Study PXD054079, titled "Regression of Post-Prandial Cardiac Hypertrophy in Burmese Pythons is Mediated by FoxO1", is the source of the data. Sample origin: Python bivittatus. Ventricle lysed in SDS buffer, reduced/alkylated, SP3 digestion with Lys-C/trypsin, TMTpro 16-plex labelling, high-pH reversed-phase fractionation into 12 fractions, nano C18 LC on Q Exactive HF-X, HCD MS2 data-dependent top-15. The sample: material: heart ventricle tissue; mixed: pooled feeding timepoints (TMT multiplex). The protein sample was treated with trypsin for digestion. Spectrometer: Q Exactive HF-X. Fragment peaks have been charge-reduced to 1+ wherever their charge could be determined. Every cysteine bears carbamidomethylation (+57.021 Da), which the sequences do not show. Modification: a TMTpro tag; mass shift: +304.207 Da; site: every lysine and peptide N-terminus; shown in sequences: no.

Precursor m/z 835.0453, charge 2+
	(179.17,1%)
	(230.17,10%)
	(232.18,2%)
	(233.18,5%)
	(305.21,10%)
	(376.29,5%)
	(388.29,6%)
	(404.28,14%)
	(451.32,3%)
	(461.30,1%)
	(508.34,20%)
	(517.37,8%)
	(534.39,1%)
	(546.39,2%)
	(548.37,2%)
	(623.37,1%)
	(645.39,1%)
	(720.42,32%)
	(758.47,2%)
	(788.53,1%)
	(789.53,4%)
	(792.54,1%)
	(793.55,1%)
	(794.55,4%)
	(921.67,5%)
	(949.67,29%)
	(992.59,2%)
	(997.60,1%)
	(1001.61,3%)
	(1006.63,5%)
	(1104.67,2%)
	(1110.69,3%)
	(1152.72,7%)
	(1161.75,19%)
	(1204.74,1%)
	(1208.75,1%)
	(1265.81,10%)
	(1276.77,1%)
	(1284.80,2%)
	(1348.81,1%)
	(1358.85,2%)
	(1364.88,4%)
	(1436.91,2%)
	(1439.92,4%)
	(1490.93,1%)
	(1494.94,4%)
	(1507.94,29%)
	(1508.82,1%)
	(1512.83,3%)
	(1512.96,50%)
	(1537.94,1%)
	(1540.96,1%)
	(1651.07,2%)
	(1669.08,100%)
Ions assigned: 451.32 is y1+ +K, 508.34 is y2+ +G, 623.37 is y3+ +D, 720.42 is y4+ +P, 1152.72 is y5+ +K, 1265.81 is y6+ +L, 404.28 is b1+ +V, 517.37 is b2+ +L, 949.67 is b3+ +K, 1161.75 is b5+ +PD, 376.29 is a1+, 921.67 is a3+, 1669.08 is p+, 645.39 is int KPD, 758.47 is int LKPD, 305.21 is tag ion
Candidate peptides:
* VLKPDGK (prob. 0.99)
Calculated mass: 1668.0756 Da; Precursor mass error: +0.3 ppm; Matched intensity: 61%; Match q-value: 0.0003; Source protein: Spermine synthase (SMS, A0A9F5N4U3); Organism: Python bivittatus